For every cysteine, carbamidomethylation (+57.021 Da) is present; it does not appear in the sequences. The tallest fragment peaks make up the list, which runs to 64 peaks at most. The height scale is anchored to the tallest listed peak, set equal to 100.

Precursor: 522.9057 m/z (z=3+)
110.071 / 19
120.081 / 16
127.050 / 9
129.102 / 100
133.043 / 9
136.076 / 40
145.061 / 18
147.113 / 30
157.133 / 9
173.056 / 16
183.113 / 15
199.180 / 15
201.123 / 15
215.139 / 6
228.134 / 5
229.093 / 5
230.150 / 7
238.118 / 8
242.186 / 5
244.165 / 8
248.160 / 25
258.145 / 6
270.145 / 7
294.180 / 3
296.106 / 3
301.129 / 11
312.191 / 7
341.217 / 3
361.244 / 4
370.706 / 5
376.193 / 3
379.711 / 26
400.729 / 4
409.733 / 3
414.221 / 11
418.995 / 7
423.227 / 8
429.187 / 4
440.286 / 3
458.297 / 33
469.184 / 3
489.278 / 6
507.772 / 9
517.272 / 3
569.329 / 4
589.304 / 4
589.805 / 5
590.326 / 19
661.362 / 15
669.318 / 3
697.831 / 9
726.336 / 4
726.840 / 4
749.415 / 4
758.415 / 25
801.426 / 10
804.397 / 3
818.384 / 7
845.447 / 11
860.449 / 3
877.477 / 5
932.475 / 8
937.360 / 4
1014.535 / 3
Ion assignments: imm. H = 110.071; y1-18 = 129.102; imm. C(cam) = 133.043; imm. Y = 136.076; a2 = 145.061; y1 = 147.113; b2 = 173.056; y2-18 = 230.150; y2 = 248.160; internal PLT-18 = 294.180; internal PLT = 312.191; y3 = 361.244; internal YHQ = 429.187; y4-18 = 440.286; y4 = 458.297; y8^2 = 507.772; y5-17 = 569.329; y9^2 = 589.304; y9^2+i = 589.805; y10^2 = 669.318; y11^2 = 697.831; y12^2 = 726.336; y12^2+i = 726.840; y6 = 749.415; y7-17 = 860.449; y7 = 877.477; y8 = 1014.535
Sequence: DGGCYHQYQPLTK (confidence 99%)
PTMs: only the fixed ones; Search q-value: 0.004; Specificity: one end was not made by the enzyme; Residues the ladder does not order: Y8-Q9

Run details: The enzyme used for digestion was trypsin. The mass spectrometer used for acquisition was Q Exactive HF.